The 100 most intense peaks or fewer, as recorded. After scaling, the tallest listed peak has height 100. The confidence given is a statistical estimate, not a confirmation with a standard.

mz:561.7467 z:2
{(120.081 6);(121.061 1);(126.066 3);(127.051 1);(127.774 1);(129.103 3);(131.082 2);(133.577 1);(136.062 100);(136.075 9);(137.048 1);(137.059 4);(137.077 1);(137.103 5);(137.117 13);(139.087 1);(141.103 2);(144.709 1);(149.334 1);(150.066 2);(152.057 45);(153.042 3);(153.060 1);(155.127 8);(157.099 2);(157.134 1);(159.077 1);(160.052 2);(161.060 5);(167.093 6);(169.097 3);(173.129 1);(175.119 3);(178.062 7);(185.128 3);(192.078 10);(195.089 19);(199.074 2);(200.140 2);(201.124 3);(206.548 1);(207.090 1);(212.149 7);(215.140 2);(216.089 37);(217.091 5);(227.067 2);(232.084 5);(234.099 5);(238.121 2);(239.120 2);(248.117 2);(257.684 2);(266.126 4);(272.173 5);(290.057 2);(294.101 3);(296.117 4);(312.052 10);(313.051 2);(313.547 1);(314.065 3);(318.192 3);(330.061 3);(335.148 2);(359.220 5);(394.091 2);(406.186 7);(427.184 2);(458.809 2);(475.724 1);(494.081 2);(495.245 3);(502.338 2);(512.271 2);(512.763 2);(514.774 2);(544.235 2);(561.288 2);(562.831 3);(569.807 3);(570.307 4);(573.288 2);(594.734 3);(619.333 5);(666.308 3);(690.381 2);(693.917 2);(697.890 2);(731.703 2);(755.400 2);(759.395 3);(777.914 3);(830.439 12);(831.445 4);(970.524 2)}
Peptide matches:
- GHAS(ph)APYFGK(+8) | 0.99
Modifications: phosphorylation on S4 and a heavy SILAC label on K10 | Elemental formula: C42[13C]6H68N11[15N]2O16P | Theoretical neutral mass: 1121.4787 Da | Precursor error: +0.2 ppm | Share of listed intensity explained: 24% | Protein match: NADH dehydrogenase [ubiquinone] 1 alpha subcomplex assembly factor 2 (NDUFAF2, Q8N183) | Location: 131-140 | Organism: Homo sapiens | Observed mass: 1121.479 Da | Residues the ladder does not order: G1-H2, P6-Y7
Assignments: Imm-F at 120.081, Imm-Y at 136.075, Imm-Y iso1 at 137.077, y1-H2O at 137.117, y1 at 155.127, a2 at 167.093, b2 at 195.089, y2 at 212.149, b3-H2O at 248.117, b3 at 266.126, b4-H3PO4 at 335.148, y3 at 359.220, b5-H3PO4 at 406.186, prec-H3PO4^2+ at 512.763, y5 at 619.333, b7-H3PO4 at 666.308, y6 at 690.381, y7-H3PO4 at 759.395, y8-H3PO4 at 830.439, y8-H3PO4 iso1 at 831.445

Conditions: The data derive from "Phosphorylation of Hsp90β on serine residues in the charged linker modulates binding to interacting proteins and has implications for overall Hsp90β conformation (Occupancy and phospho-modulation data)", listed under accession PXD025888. Sample source (organism): Homo sapiens. Spectrometer: Orbitrap Fusion.